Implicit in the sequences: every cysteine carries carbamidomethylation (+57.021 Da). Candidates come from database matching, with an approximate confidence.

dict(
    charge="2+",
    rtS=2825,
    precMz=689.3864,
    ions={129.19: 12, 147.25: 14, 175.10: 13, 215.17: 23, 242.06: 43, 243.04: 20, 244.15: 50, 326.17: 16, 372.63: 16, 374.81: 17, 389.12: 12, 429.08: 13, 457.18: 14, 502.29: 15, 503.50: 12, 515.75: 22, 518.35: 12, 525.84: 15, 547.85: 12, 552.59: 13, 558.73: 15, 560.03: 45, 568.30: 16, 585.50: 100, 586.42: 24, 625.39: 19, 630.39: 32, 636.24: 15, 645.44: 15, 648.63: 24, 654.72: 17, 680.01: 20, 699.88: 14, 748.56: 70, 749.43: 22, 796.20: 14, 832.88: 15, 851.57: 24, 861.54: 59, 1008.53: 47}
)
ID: GAIQFLYPANRK
Estimated confidence: high
Could also be: none in contention
Mods: none
Chemical formula: C64H100N18O16
Theoretical neutral mass: 1376.7565 Da
Source protein: Maltokinase (treS, A0A1S1P8L9)
Stretches of unproven order: G1-A2, P8-R11
Ions assigned: 129.19 is b2 | 147.25 is y1 | 242.06 is b3 | 374.81 is y6++ | 568.30 is y5-NH3 | 585.50 is y5 | 586.42 is y5 13C | 625.39 is y10++ | 630.39 is b6 | 748.56 is y6 | 749.43 is y6 13C | 861.54 is y7 | 1008.53 is y8

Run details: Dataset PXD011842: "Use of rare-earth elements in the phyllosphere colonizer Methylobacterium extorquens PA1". Biological source: Methylorubrum extorquens PA1. Conditions of this sample: strain: PA1; material: bacterial cells. The peptides come from proteins digested with trypsin. Spectra were acquired by HCD fragmentation; the instrument was Orbitrap Fusion. Fragment m/z values are accurate only to about 0.5.